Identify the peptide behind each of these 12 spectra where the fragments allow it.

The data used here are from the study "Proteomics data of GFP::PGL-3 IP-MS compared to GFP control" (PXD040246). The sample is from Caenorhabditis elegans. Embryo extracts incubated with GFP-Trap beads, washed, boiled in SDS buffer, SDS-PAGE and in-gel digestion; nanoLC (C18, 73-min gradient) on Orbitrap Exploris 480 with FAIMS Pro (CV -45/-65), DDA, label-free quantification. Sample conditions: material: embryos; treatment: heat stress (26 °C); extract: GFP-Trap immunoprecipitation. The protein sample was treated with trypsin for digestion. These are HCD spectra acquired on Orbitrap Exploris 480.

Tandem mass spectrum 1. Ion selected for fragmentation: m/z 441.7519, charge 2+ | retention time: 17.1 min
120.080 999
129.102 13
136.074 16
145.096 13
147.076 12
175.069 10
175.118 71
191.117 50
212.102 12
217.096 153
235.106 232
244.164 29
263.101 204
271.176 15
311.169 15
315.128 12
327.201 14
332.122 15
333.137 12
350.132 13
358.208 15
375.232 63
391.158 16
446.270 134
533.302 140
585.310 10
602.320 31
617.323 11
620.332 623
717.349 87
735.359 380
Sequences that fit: no peptide assigned

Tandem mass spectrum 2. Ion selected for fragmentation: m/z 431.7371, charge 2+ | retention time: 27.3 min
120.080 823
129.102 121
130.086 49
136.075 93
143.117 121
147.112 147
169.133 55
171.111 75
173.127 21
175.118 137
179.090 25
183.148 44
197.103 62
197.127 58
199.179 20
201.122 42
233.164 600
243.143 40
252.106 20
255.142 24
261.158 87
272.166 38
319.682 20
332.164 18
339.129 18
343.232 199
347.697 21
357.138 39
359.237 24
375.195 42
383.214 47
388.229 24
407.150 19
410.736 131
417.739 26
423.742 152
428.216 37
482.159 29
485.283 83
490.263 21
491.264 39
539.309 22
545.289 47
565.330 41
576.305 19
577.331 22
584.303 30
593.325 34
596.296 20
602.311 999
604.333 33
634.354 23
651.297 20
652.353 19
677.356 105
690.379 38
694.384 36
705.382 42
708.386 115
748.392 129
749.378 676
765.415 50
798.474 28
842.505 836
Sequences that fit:
1. LFGDSPVK (confidence 0.80)
Identified fragments:
* 602.311 = y6
* 120.080 = Imm-F
* 749.378 = y7
* 233.164 = a2
* 343.232 = y3
* 147.112 = y1
* 129.102 = y1-H2O
* 261.158 = b2
* 197.127 = internal-PV
* 169.133 = internal-PV-CO
* 130.086 = y1-NH3
* 545.289 = y5
* 375.195 = y7++
* 357.138 = internal-GDSP
* 584.303 = y6-H2O
* 407.150 = internal-FGDS

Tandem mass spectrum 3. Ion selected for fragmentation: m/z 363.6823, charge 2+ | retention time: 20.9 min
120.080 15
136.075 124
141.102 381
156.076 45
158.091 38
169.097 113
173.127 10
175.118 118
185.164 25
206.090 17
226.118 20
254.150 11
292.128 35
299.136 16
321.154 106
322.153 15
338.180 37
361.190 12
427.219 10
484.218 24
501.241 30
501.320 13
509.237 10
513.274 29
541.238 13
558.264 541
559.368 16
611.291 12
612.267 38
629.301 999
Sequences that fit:
1. PAGPNDR (confidence 0.15)
2. APGPNDR (confidence 0.05)
These differ by one swap of neighbours.
Identified fragments (best match):
* 629.301 = y6
* 558.264 = y5
* 141.102 = a2
* 175.118 = y1
* 169.097 = b2
* 612.267 = y6-NH3
* 158.091 = y1-NH3
* 501.241 = y4
* 484.218 = y4-NH3
* 226.118 = b3
* 541.238 = y5-NH3
* 611.291 = y6-H2O

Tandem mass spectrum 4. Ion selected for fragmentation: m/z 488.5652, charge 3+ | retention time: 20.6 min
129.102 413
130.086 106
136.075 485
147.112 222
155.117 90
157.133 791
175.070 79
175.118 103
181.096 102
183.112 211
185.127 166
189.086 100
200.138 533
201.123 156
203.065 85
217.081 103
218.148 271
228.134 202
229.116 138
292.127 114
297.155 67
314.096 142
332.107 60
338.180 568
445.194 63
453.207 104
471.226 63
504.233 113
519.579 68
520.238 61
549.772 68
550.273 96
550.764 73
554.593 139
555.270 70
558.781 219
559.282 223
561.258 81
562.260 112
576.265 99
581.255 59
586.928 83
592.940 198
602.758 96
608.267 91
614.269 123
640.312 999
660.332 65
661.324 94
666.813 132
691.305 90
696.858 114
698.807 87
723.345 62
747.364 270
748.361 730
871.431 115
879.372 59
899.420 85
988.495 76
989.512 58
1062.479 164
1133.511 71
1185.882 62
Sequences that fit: unknown

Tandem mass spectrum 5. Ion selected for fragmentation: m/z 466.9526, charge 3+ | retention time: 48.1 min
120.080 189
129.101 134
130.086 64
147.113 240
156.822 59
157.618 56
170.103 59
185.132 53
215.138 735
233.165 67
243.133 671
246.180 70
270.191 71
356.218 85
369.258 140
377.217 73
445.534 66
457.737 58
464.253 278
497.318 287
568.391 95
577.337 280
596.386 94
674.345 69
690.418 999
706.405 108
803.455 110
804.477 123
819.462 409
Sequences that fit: no peptide assigned

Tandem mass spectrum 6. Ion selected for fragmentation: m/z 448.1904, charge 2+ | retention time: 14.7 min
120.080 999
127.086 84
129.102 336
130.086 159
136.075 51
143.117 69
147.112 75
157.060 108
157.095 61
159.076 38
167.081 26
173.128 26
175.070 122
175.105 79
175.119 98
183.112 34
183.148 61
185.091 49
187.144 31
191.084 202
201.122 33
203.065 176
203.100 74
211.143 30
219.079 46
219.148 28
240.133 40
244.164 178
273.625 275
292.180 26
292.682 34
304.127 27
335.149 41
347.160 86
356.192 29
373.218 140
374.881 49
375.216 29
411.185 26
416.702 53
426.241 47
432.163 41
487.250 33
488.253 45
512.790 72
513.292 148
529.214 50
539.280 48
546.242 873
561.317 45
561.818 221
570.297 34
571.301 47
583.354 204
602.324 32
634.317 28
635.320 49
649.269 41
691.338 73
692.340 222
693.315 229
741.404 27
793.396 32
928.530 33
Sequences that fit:
1. SDFPNC[Carbamidomethyl]R (confidence 0.30)
Identified fragments:
* 120.080 = Imm-F
* 546.242 = y4
* 273.625 = y4++
* 693.315 = y5
* 203.065 = b2
* 175.070 = a2
* 175.119 = y1
* 347.160 = y5++
* 529.214 = y4-NH3
* 335.149 = y2
* 432.163 = y3-NH3

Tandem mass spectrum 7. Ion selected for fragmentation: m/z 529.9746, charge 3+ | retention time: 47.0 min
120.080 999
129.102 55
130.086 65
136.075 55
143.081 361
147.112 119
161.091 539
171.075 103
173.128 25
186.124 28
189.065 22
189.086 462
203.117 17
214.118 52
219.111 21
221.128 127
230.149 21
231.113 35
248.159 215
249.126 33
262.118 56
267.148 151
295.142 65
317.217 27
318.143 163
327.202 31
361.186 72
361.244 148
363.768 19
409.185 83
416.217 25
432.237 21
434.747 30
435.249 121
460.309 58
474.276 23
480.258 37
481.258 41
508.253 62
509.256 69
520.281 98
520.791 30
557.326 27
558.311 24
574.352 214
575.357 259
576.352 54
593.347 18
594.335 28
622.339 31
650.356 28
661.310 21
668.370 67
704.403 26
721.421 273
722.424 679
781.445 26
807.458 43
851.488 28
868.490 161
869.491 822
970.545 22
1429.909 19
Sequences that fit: unidentified

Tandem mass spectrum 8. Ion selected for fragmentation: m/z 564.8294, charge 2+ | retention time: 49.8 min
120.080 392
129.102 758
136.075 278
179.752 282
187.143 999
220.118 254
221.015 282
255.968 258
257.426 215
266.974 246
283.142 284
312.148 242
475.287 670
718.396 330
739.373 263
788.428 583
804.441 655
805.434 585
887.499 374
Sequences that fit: no reliable match

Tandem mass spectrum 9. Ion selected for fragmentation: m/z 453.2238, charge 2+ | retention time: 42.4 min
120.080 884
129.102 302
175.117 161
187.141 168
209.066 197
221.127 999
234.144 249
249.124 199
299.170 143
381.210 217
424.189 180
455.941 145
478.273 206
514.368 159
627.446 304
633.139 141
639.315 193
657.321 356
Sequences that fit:
1. TFEFFSK (confidence 0.35)
Identified fragments:
* 221.127 = a2
* 120.080 = Imm-F
* 657.321 = y5
* 129.102 = y1-H2O
* 234.144 = y2
* 381.210 = y3
* 249.124 = b2
* 639.315 = y5-H2O
* 424.189 = internal-FEF

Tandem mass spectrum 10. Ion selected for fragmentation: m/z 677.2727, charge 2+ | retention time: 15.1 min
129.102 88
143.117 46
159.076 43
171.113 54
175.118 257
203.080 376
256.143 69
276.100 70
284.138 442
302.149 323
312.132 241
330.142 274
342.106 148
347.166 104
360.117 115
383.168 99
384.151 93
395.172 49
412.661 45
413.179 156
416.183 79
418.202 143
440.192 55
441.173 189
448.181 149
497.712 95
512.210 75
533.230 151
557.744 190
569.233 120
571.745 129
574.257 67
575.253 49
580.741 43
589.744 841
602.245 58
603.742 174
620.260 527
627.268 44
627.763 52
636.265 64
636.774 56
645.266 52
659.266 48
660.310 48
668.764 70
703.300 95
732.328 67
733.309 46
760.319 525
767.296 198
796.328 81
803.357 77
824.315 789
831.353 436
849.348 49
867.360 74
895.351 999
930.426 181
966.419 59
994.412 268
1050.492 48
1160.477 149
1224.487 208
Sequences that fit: no peptide assigned

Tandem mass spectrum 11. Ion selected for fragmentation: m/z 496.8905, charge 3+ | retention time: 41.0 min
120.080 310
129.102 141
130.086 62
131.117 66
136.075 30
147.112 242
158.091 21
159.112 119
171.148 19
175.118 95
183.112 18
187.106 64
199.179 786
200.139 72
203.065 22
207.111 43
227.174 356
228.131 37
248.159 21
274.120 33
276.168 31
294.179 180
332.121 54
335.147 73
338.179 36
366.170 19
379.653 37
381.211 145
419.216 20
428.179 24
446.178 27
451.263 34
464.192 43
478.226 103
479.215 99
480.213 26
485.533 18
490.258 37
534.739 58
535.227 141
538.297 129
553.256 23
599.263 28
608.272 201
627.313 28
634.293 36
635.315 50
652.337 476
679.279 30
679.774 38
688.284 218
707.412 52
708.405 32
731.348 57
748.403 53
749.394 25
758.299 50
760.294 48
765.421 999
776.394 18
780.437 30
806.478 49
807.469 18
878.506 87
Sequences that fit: unidentified

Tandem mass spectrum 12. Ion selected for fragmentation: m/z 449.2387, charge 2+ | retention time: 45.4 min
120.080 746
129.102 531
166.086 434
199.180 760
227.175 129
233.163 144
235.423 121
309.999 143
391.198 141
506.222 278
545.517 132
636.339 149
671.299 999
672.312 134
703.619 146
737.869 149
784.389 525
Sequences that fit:
1. IIKFDDF (confidence 0.60)
Identified fragments:
* 671.299 = y5
* 199.180 = a2
* 120.080 = Imm-F
* 784.389 = y6
* 166.086 = y1
* 506.222 = internal-KFDD
* 391.198 = internal-KFD
* 227.175 = b2